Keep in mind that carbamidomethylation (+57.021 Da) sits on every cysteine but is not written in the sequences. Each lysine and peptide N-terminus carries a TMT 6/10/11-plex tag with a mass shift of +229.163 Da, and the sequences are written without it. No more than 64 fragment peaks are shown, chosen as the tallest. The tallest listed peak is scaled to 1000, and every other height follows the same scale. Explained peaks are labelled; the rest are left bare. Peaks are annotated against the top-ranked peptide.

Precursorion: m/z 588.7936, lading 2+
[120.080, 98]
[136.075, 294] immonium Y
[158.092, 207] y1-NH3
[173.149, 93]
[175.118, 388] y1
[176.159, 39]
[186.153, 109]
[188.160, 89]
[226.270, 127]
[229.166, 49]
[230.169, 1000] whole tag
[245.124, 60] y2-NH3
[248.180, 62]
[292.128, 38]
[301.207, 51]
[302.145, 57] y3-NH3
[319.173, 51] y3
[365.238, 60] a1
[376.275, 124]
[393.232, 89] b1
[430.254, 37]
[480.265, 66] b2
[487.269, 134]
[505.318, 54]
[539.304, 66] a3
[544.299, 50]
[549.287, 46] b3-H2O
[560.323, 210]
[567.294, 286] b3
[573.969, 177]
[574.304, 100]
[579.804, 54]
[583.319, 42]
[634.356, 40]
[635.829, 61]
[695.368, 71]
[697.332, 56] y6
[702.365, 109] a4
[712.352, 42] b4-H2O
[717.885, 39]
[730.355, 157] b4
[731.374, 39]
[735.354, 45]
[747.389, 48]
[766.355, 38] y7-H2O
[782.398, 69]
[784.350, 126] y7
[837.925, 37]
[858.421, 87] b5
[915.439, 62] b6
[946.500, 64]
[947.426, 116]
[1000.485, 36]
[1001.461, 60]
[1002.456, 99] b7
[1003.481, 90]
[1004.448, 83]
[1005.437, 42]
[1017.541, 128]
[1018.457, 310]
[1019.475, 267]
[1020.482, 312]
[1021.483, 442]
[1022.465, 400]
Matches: {"YSSYQGSR": "very strong"}
PTMs: only the fixed ones | Monoisotopic mass: 1175.5774 Da | Error: -4.0 ppm | Share of listed intensity explained: 43% | Backbone bonds with an ion: 7 of 7 | Organism: Homo sapiens | Measured neutral mass: 1175.573 Da | Stretches of unproven order: none

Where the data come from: The sample was prepared from Homo sapiens. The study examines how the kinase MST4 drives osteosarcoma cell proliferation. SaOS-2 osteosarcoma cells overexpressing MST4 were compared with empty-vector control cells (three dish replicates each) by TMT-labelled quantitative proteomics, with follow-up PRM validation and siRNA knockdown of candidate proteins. The sample: strain: SaOS-2; material: osteosarcoma cells; tmt mix: MST4 overexpression and empty vector control, three replicates each. Proteolysis was carried out with trypsin. The mass spectrometer used was Orbitrap Fusion, with HCD as the fragmentation method.